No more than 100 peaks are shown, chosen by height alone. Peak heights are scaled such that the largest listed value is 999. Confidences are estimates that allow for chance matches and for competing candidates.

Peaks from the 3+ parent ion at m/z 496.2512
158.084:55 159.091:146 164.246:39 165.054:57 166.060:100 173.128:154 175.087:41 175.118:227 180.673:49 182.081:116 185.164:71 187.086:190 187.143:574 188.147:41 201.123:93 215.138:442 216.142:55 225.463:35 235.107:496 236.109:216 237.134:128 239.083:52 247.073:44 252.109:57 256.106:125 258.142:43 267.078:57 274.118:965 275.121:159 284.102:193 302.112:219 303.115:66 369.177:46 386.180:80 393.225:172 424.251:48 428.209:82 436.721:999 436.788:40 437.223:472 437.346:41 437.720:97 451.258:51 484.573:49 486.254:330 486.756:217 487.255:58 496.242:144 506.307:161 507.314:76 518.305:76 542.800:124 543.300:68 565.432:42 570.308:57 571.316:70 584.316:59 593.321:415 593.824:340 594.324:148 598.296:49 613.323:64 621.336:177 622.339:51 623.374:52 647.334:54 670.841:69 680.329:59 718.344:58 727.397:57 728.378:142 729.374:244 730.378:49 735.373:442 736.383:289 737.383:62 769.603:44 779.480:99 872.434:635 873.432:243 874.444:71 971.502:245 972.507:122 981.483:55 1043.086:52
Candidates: {"DWTLVHNDIFAR": "confident"}
Elemental formula: C68H99N19O19 | Monoisotopic mass: 1485.7365 Da | Intensity explained: 71% | Species: Cricetulus griseus
Annotated peaks:
- Imm-W, 159.091
- y1, 175.118
- internal-TL-CO, 187.143
- internal-TL-CO+i, 188.147
- internal-TL, 215.138
- internal-TL+i, 216.142
- internal-VH, 237.134
- internal-HN, 252.109
- a2, 274.118
- a2+i, 275.121
- b2-H2O, 284.102
- b2, 302.112
- b2+i, 303.115
- y3, 393.225
- y7-NH3²⁺, 428.209
- y7²⁺, 436.721
- y7²⁺+i, 437.223
- y7²⁺+2i, 437.720
- y8²⁺, 486.254
- y8²⁺+i, 486.756
- y8²⁺+2i, 487.255
- y4, 506.307
- y4+i, 507.314
- y9²⁺, 542.800
- y9²⁺+i, 543.300
- y10-H2O²⁺, 584.316
- y10²⁺, 593.321
- y10²⁺+i, 593.824
- y10²⁺+2i, 594.324
- y5, 621.336
- y5+i, 622.339
- y6-NH3, 718.344
- y6, 735.373
- y6+i, 736.383
- y6+2i, 737.383
- y7, 872.434
- y7+i, 873.432
- y8, 971.502
- y8+i, 972.507

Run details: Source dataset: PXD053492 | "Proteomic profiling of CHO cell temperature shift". The biological material was derived from Cricetulus griseus. The sample: strain: CHO-K1 (monoclonal antibody producing); material: cells; medium: SFM-II; treatment: temperature shift to 31 °C. Enzyme used for proteolysis: trypsin. Mass spectrometer Orbitrap Eclipse, fragmentation HCD.